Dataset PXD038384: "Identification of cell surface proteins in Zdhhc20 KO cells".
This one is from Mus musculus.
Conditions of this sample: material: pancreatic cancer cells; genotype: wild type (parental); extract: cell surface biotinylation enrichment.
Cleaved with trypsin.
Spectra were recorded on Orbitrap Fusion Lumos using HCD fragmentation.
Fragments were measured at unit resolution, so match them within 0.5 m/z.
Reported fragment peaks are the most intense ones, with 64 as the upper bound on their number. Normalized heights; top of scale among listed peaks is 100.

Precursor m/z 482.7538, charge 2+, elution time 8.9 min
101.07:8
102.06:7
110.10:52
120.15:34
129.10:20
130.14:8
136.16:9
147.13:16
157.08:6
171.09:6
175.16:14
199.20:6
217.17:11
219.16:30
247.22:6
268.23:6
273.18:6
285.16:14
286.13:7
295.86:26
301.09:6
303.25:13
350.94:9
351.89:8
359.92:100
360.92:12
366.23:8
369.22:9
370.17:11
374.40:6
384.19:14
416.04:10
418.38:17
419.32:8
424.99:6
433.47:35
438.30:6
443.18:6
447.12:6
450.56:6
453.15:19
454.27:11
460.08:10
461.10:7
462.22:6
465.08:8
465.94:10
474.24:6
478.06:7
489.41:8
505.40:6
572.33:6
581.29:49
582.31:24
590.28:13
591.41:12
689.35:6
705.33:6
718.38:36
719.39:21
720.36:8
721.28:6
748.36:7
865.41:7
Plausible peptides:
* VFHYDRK - 99%
Modified residues: none; Formula: C45H65N13O11; Calculated monoisotopic mass: 963.4926 Da; Precursor mass error: +0.4 ppm; Share of listed intensity explained: 57%; Backbone bonds with an ion: 6 of 6; Source protein: Pantetheinase (Vnn1, Q9Z0K8); Residues: 289-295; Order not fixed by the main ion series: none
Fragment matches:
y1 147.13
y2 303.25
y3 418.38
y4 581.29
y5 718.38
y5++ 359.92
y6 865.41
y6++ 433.47
b2 247.22
b3 384.19
y1-H2O 129.10
y2-H2O 285.16
b3-H2O 366.23
a2 219.16
Imm-H 110.10
Imm-F 120.15
Imm-Y 136.16
y4 iso1 582.31
y5 iso1 719.39